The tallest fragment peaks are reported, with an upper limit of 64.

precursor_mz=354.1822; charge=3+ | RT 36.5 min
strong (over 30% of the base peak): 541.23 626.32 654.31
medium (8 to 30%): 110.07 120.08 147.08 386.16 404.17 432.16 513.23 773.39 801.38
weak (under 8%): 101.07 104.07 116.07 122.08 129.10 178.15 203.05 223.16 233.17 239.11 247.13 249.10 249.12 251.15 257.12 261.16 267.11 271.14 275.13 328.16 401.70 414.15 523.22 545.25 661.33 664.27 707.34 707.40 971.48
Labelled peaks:
147.08  y2+ +GA
267.11  b2+ +HE
404.17  b3+ +H
541.23  b4+ +H
654.31  b5+ +I
801.38  b6+ +F
971.48  b8+ +LG
249.10  b2-H2O+
386.16  b3-H2O+
523.22  b4-H2O+
239.11  a2+
513.23  a4+
626.32  a5+
773.39  a6+
223.16  int(HI-CO)
233.17  int(IF-CO)
247.13  int(HH-CO)
251.15  int(HI)
261.16  int(IF)
275.13  int(HH)
110.07  imm. H
120.08  imm. F
Suggested sequence: HEHHIFLGA
Reliability: 99%
Chemical formula: C49H69N15O12
Monoisotopic mass: 1059.5250 Da
Error: -0.2 ppm
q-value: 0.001
Protein's organism: Homo sapiens
Precursor neutral mass: 1059.525 Da

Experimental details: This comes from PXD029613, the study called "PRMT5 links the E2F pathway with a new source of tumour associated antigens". The sample is from Homo sapiens. Conditions of this sample: strain: HCT116; material: colon cancer cells. The peptides under study were measured in the absence of a protease digestion step. The mass spectrometer was Orbitrap Fusion Lumos.